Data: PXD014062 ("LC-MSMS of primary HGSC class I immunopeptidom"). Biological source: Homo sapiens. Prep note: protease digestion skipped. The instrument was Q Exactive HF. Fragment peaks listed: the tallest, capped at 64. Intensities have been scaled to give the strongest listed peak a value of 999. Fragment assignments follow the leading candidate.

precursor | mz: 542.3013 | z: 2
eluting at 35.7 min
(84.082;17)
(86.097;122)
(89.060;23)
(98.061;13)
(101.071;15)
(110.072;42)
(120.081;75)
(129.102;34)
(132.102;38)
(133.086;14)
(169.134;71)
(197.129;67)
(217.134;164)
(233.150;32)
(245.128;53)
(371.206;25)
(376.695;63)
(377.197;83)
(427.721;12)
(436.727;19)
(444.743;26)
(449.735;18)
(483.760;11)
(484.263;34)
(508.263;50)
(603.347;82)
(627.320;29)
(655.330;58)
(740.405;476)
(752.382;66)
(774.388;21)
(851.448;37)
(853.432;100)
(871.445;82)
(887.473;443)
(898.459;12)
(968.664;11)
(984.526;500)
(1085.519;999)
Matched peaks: 132.102 = y1+ +I | 233.150 = y2+ +T | 603.347 = y5+ +RVD | 740.405 = y6+ +H | 887.473 = y7+ +F | 984.526 = y8+ +P | 197.129 = b2+ +VP | 851.448 = b7+ | 483.760 = y8-H2O++ | 169.134 = a2+ | 217.134 = int. PF-CO | 245.128 = int. PF | 371.206 = int. RVD | 508.263 = int. HRVD | 752.382 = int. PFHRVD | 86.097 = immonium L/I | 110.072 = immonium H | 120.081 = immonium F
Candidates:
* VPFHRVDTI (prob. 0.90)
* VPFHRDVTI (prob. 0.05)
Precursor mass error: +0.7 ppm | Share of listed intensity explained: 58% | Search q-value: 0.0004 | Stretches of unproven order: R5-D7